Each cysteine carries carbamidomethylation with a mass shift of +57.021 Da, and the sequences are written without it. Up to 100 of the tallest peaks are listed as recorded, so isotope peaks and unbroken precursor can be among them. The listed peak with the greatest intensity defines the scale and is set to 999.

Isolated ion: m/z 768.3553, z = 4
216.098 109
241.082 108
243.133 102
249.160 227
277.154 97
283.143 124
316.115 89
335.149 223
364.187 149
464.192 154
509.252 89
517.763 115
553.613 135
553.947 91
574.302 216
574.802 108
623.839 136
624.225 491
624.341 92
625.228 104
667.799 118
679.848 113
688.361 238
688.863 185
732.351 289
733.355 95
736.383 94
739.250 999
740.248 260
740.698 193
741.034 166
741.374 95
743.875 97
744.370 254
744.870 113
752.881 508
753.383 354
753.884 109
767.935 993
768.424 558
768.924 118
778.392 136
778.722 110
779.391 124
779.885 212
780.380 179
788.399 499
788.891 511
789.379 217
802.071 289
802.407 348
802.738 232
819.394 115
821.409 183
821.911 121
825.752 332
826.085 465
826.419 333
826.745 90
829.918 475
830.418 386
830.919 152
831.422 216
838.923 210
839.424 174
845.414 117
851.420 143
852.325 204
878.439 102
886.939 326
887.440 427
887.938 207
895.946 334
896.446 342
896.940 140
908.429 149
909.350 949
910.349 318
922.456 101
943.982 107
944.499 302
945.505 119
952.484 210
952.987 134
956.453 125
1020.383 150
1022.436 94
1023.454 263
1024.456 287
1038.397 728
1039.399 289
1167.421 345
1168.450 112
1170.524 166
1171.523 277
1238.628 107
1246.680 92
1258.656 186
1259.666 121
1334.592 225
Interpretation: QFVHIASHNIVEEATNLEEGLDCECR (almost certain, 99%)
Modified residues: only the fixed ones
Monoisotopic mass: 3069.3920 Da
Precursor mass error: +0.0 ppm
Cleavages seen: 16 of 25
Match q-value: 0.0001
Protein match: Apolipophorin (PSYICH_LOCUS3168, A0A9P0CET2)
Location: 3302-3327
Organism: Psylliodes chrysocephalus
Order not fixed by the main ion series: Q1-N9, C25-R26
Peak assignments:
TN internal: 216.098
LE internal: 243.133
EEG internal: 316.115
y2: 335.149
y3: 464.192
b9-17^2: 509.252
b9^2: 517.763
b10^2: 574.302
b10^2 13C: 574.802
b11^2: 623.839
y4: 624.225
b11^2 13C: 624.341
y4 13C: 625.228
b12-17^2: 679.848
b12^2: 688.361
b12^2 13C: 688.863
y5: 739.250
y5 13C: 740.248
b13-18^2: 743.875
b13-17^2: 744.370
b13-17^2 13C: 744.870
b13^2: 752.881
b13^2 13C: 753.383
b13^2 13C2: 753.884
b14-17^2: 779.885
b14-17^2 13C: 780.380
b14^2: 788.399
b15-18^2: 829.918
b15-18^2 13C: 830.418
b15-18^2 13C2: 830.919
b15-18^2 13C3: 831.422
b15^2: 838.923
b15^2 13C: 839.424
y6: 852.325
b16-18^2: 886.939
b16-17^2: 887.440
b16-17^2 13C: 887.938
b16^2: 895.946
b16^2 13C: 896.446
b16^2 13C2: 896.940
y7: 909.350
y7 13C: 910.349
b17-17^2: 943.982
b17^2: 952.484
b17^2 13C: 952.987
y8-18: 1020.383
y8: 1038.397
y8 13C: 1039.399
b11: 1246.680

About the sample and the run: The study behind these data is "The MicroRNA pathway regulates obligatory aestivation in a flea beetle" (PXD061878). The biological source of the sample is Psylliodes chrysocephalus. The sample: material: whole body, adult females (pool of 4). The proteins were cleaved with trypsin. Precursors were fragmented using HCD; instrument: Q Exactive.